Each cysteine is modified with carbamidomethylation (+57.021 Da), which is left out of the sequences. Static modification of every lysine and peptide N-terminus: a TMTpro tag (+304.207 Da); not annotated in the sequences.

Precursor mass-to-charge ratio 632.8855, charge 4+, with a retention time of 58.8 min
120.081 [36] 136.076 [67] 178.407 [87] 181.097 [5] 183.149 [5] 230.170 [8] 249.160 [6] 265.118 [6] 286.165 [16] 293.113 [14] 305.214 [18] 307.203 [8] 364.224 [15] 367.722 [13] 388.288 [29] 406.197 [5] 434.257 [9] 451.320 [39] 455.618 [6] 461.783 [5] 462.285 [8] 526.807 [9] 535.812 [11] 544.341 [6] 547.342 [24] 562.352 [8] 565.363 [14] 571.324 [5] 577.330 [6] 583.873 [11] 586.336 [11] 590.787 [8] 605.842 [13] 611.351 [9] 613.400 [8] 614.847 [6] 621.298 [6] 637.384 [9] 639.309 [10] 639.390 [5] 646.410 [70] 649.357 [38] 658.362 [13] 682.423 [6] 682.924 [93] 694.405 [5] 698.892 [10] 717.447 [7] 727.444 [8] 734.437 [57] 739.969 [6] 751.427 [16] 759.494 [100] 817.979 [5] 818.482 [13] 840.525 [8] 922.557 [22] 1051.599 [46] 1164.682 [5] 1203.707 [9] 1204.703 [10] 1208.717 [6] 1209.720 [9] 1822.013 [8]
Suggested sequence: ELVLYEIPTKPGEK (almost certain, 99%)
Modified residues: only the fixed ones | Formula: C99[13C]21H197N19[15N]6O32 | Theoretical neutral mass: 2527.5083 Da | Precursor error: +1.8 ppm | Explained intensity: 54% | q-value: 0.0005 | Protein: Valine--tRNA ligase, mitochondrial (VARS2, Q5ST30) | Precursor neutral mass: 2527.513 Da
Identified fragments:
136.076 immonium Y
265.118 int YE-CO
293.113 int YE
305.214 whole tag
367.722 y4++
406.197 int LYE
434.257 b1+
451.320 y1+
455.618 y7+++
547.342 b2+
562.352 y2-H2O+
583.873 y5++
637.384 y3+
646.410 b3+
682.924 y7++
734.437 y4+
759.494 b4+
922.557 b5+
1051.599 b6+
1164.682 b7+

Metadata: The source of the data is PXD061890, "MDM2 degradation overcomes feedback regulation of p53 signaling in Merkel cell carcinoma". The material is from Homo sapiens. The protease here was trypsin. Acquired on Orbitrap Fusion Lumos with HCD.